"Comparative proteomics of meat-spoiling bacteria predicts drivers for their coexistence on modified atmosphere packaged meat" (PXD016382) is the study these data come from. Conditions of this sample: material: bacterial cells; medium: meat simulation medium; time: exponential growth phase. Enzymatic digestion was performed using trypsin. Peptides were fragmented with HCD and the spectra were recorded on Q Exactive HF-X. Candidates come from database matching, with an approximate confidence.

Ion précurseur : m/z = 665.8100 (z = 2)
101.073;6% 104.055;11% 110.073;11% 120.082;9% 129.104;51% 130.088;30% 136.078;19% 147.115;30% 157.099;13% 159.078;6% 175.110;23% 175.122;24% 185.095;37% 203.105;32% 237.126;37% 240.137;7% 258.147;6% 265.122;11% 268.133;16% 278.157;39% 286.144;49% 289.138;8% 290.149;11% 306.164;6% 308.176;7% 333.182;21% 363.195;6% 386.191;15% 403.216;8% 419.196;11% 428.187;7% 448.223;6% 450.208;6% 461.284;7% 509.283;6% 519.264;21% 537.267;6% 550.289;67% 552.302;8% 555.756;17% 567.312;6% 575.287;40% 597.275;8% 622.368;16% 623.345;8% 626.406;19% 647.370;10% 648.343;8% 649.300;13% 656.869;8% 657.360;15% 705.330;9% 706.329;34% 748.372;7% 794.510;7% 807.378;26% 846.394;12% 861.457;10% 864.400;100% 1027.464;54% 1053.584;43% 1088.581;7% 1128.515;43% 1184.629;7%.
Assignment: TTTYGTMGVEDR - confident
PTMs: none
Elemental formula: C54H87N15O22S
Monoisotopic mass: 1329.5871 Da
Precursor error: +13.8 ppm
Share of listed intensity explained: 54%
Bond coverage: 9 of 11
Neutral mass: 1329.605 Da
Fragment matches: 104.055 Imm-M, 129.104 int(GV-28), 136.078 Imm-Y, 157.099 int(GV), 159.078 int(GT), 175.110 a2, 175.122 y1, 185.095 b2-18, 203.105 b2, 237.126 int(TY-28), 265.122 int(TY), 286.144 b3-18, 290.149 y2, 419.196 y3, 555.756 y10-18^2, 575.287 y5, 706.329 y6, 807.378 y7, 846.394 y8-18, 864.400 y8, 1027.464 y9, 1128.515 y10